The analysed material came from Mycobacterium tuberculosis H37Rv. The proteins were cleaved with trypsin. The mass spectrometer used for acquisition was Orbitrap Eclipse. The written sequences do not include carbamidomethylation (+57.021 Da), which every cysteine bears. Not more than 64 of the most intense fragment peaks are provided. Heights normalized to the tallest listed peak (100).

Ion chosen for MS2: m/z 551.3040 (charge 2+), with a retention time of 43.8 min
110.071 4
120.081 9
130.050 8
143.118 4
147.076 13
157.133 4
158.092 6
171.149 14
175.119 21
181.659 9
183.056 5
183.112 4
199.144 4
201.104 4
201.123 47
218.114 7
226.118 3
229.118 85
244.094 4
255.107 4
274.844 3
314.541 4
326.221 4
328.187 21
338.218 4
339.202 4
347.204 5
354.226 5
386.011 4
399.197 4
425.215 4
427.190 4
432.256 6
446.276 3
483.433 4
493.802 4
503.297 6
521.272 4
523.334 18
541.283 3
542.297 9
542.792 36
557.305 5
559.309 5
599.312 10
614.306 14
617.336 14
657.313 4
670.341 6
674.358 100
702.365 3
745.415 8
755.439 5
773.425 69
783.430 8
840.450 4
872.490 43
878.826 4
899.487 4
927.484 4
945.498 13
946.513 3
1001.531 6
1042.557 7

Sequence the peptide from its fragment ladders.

The uncharged mass of the precursor at m/z 551.3040 (2+) is 1100.593 Da.

Beginning at water plus a proton (19.018), read the y ions from the C-terminus:
y1 175.119: +156.101 = R
y ion 432.256: +257.137 = a gap (could be E + K, or R + T, in either order)
y ion 503.297: +71.041 = A
y ion 745.415: +242.118 = a gap (could be E + L/I, or K + N, or N + Q, in either order)
y ion 945.498: +200.083 = a gap (could be A + E, in either order)
Step from the last y ion to MH+: 156.10 = R

Reading from the N-terminal end, the b series starts at a proton (1.007):
b ion 599.312: +598.305 = a stretch that the mass alone does not identify
b ion 670.341: +71.029 = A
b ion 783.430: +113.089 = L/I
b ion 840.450: +57.020 = G
b ion 927.484: +87.034 = S
How far from the last b ion to MH+ minus water? 156.11 = R

These steps get as far as R<200.083><242.118>ALGSR, leaving the gaps open. Leu and Ile weigh the same, so both are written L.

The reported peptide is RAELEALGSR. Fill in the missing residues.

The gap of 200.083 is AE, calculated 200.080.
The gap of 242.118 is LE, calculated 242.127.
Its calculated mass is 1100.594 Da, and the precursor gives 1100.593.

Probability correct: 0.99
Peak annotations: 175.119 (y1) | 432.256 (y4) | 503.297 (y5) | 745.415 (y7) | 945.498 (y9) | 599.312 (b5) | 670.341 (b6) | 783.430 (b7) | 840.450 (b8) | 927.484 (b9) | 158.092 (y1-NH3) | 755.439 (a7) | 899.487 (a9) | 542.297 (p-H2O 2+) | 542.792 (p-NH3 2+)
Likely also present: VEVVGGNVATR, charge 2, m/z 550.81; its peaks: 229.118 (b2) | 328.187 (b3) | 347.204 (y3) | 617.336 (y6) | 674.358 (y7) | 773.425 (y8) | 872.490 (y9) | 1001.531 (y10)